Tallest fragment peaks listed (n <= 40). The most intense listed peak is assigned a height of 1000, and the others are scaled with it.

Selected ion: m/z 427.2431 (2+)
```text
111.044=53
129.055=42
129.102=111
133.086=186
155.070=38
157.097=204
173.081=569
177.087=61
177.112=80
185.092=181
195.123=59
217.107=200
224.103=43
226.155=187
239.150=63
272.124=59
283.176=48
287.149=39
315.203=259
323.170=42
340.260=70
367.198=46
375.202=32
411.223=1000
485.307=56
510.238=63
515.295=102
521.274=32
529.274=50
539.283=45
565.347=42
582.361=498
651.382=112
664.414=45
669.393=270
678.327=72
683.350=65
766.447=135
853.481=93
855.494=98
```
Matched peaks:
315.20 y3
485.31 y5
582.36 y6
669.39 y7
766.45 y8
185.09 b2
272.12 b3
539.28 b6
651.38 y7-H2O
521.27 b6-H2O
157.10 a2
853.48 parent
ID: SPSPGLPKA - 0.80; alternatively SPSPGIAPK - 0.15
The evidence is split between these peptides.

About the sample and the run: organism=Homo sapiens. Conditions of this sample: material: primary tumor tissue (large intestine); clinical group: mucinous adenocarcinoma; extract: HLA class I peptides (W6/32 immunoprecipitation). The samples were not digested with a protease. Tandem mass spectra were obtained on Orbitrap Ascend.